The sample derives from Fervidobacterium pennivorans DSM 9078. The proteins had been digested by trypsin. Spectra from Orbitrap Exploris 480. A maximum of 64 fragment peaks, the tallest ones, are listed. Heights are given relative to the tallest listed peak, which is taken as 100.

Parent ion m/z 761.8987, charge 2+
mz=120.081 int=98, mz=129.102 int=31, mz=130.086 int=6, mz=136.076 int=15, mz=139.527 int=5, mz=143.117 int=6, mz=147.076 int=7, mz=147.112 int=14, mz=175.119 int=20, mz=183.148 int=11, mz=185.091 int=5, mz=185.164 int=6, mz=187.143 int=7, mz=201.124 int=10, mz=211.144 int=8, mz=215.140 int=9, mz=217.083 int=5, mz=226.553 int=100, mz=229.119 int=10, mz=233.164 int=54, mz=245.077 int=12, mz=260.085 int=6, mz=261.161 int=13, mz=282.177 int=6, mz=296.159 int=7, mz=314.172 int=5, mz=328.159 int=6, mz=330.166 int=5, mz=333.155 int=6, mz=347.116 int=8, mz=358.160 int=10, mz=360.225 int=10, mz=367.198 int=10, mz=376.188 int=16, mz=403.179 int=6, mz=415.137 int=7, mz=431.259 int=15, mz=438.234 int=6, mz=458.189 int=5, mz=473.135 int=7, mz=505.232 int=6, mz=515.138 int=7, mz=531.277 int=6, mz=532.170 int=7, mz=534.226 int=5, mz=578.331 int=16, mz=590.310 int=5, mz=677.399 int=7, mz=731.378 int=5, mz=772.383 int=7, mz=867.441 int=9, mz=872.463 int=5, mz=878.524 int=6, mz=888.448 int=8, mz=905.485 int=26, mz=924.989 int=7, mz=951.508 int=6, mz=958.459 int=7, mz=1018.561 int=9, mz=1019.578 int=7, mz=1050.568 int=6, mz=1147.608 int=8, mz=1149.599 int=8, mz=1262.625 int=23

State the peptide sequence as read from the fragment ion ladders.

A neutral mass of 1521.783 Da follows from the precursor at m/z 761.8987 with charge 2+.

y ions read from the C-terminal end; the starting point is water plus a proton (19.018):
y1 147.112: +128.094 = K
y3 360.225: +213.113 = possibly G + R, or N + V
y4 431.259: +71.034 = A
y5 578.331: +147.072 = F
y6 677.399: +99.068 = V
y8 905.485: +228.086 = possibly M + P, or N + N
y9 1018.561: +113.076 = L/I
y10 1147.608: +129.047 = E
y11 1262.625: +115.017 = D
What is left from the last y ion to MH+: 260.17 = possibly F + L/I

b ladder, read from the N-terminal end, beginning with a proton (1.007):
b2 261.161: +260.154 = possibly F + L/I
b3 376.188: +115.027 = D
b4 505.232: +129.044 = E

Sequence with mass gaps: [260.154]DEL[228.086]VFA[213.113]K. L stands for leucine or isoleucine, which have the same mass.

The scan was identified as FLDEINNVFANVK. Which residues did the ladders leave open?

FL accounts for the 260.154 gap (calc. 260.152).
NN accounts for the 228.086 gap (calc. 228.086).
NV accounts for the 213.113 gap (calc. 213.111).
Peptide mass: 1521.783 Da (calculated).

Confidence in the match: 0.99
Peaks accounted for: 120.081 imm(F), 129.102 y1-H2O, 130.086 y1-NH3, 147.112 y1, 201.124 LD-CO internal, 217.083 DE-CO internal, 229.119 LD internal, 233.164 a2, 245.077 DE internal, 261.161 b2, 333.155 FAN internal, 358.160 LDE internal, 360.225 y3, 376.188 b3, 431.259 y4, 505.232 b4, 578.331 y5, 677.399 y6, 888.448 y8-NH3, 905.485 y8, 1018.561 y9, 1147.608 y10, 1262.625 y11